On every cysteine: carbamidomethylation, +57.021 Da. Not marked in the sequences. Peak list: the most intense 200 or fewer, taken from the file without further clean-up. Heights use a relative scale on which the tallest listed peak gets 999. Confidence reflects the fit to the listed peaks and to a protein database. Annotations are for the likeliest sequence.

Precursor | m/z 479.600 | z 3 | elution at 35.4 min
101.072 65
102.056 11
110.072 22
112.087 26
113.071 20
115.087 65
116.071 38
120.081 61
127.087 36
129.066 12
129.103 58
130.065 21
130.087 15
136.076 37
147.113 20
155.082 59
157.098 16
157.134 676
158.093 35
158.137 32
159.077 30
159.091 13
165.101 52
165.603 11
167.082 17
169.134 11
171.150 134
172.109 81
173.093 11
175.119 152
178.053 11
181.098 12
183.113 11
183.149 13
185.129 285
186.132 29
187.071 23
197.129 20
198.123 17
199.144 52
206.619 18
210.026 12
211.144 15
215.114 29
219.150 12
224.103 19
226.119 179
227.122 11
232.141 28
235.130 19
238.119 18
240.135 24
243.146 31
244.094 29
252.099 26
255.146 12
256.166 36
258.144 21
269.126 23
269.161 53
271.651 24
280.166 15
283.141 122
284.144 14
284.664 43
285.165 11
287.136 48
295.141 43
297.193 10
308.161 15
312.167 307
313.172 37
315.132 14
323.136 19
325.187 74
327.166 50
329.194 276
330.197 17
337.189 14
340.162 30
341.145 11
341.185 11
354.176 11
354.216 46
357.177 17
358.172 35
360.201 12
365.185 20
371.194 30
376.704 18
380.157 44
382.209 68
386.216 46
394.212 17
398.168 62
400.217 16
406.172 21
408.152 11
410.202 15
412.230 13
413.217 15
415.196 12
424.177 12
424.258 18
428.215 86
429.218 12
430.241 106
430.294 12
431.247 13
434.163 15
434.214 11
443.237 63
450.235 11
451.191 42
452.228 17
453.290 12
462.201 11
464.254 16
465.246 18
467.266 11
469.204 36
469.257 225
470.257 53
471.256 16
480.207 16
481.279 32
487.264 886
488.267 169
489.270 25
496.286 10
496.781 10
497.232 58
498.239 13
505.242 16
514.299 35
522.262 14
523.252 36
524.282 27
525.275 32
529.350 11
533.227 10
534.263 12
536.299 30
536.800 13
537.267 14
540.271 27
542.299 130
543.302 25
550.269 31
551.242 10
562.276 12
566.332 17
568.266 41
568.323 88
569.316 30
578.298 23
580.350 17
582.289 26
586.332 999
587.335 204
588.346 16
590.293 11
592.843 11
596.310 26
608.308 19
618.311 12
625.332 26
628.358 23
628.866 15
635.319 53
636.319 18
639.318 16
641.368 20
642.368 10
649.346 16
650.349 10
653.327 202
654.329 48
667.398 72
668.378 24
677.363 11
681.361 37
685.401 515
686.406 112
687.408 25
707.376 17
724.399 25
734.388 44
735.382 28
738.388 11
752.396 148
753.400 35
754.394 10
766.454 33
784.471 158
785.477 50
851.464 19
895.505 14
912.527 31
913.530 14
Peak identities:
mz,ion
101.07,immonium Q
112.09,immonium R-NH3
127.09,int(GP-CO)
129.10,int(VG-CO)
155.08,int(GP)
157.10,int(VG)
157.13,a2
158.09,y1-NH3
158.14,a2 isotope
159.08,int(GT)
165.10,y3 2+
165.60,y3 2+ isotope
171.15,int(VV-CO)
175.12,y1
185.13,b2
186.13,b2 isotope
187.07,int(AD)
198.12,int(PQ-CO)
199.14,int(VV)
206.62,y4-H2O 2+
215.11,y2-NH3
226.12,int(PQ)
227.12,int(PQ) isotope
232.14,y2
235.13,y5-H2O 2+
240.14,int(VGT-H2O)
244.09,int(ADG)
256.17,b3
258.14,int(VGT)
283.14,int(GPQ)
284.14,int(GPQ) isotope
284.66,y6-H2O 2+
285.17,y6-H2O 2+ isotope
312.17,y3-NH3
313.17,y3-NH3 isotope
325.19,int(PQV)
329.19,y3
330.20,y3 isotope
341.15,int(ADGP)
357.18,int(LADG)
371.19,b4
382.21,int(GPQV)
398.17,int(DGPQ)
400.22,a5
410.20,b5-H2O
412.23,y4-H2O
413.22,y4-NH3
424.26,int(PQVV)
428.22,b5
429.22,b5 isotope
430.24,y4
431.25,y4 isotope
469.26,y5-H2O
470.26,y5-H2O isotope
471.26,y5-H2O 2nd isotope
487.26,y5
488.27,y5 isotope
489.27,y5 2nd isotope
496.29,y10-H2O 2+
496.78,y10-NH3 2+
568.32,y6-H2O
580.35,int(PQVVVG)
586.33,y6
587.34,y6 isotope
625.33,a7
635.32,b7-H2O
636.32,b7-H2O isotope
653.33,b7
654.33,b7 isotope
668.38,y7-NH3
685.40,y7
686.41,y7 isotope
687.41,y7 2nd isotope
724.40,a8
734.39,b8-H2O
752.40,b8
753.40,b8 isotope
766.45,y8-H2O
784.47,y8
785.48,y8 isotope
851.46,b9
895.51,y9-NH3
912.53,y9
913.53,y9 isotope
Candidates, best first:
* ALADGPQVVVGTPGR	very strong, 99%
PTMs: none; Molecular formula: C62H105N19O20; Calculated monoisotopic mass: 1435.7783 Da; Intensity explained: 74%; Bonds covered: 13 of 14; Source protein: ATP-dependent RNA helicase eIF4A (FUG_LOCUS477295, A0A2H3FMM2); Location: 137-151; Order not shown by the fragments: A1-L2

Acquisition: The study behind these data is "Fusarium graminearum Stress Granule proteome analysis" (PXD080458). Organism: Fusarium graminearum. Recorded for this sample: extract: stress granule-enriched fraction. Digested with trypsin. Spectrometer: Q Exactive.